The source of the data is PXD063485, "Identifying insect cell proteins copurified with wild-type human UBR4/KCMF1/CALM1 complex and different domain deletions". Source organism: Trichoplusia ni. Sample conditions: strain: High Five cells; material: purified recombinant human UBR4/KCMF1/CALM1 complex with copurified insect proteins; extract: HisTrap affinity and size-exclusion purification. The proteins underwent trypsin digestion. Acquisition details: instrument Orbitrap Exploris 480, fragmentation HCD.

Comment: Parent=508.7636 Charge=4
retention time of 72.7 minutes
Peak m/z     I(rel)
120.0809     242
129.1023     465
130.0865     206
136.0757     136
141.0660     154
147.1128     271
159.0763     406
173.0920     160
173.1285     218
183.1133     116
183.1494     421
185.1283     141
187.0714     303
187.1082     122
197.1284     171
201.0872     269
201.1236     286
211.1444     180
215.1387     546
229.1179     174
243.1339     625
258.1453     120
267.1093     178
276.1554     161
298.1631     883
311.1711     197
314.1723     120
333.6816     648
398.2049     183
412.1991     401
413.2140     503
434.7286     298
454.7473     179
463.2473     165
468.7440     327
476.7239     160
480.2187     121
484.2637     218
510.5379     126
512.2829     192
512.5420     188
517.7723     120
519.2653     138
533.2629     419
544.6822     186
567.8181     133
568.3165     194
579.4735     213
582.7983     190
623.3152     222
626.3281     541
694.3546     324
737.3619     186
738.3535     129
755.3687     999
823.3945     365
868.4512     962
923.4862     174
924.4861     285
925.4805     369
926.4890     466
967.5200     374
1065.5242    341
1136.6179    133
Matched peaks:
y1 147.1128
y2 276.1554
y3 413.2140
y4 512.2829
y5 626.3281
y6 755.3687
y7 868.4512
y7++ 434.7286
y8 967.5200
y8++ 484.2637
b5 623.3152
b6 694.3546
b7 823.3945
b7++ 412.1991
b8++ 468.7440
b9 1065.5242
b9++ 533.2629
b10++ 582.7983
y1-H2O 129.1023
y1-NH3 130.0865
y2-H2O 258.1453
y6-H2O 737.3619
internal AE-CO 173.0920
internal LA 185.1283
internal AE 201.0872
internal EV-CO 201.1236
internal EL-CO 215.1387
internal EV 229.1179
internal EL 243.1339
internal HE 267.1093
internal ELA 314.1723
internal ENVH 480.2187
Best candidate: HKDELAELEVLENVHEK [99%]
Formula: C88H142N24O31; Intensity explained: 58%; Bond coverage: 12 of 16; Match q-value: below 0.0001; Neutral mass: 2031.025 Da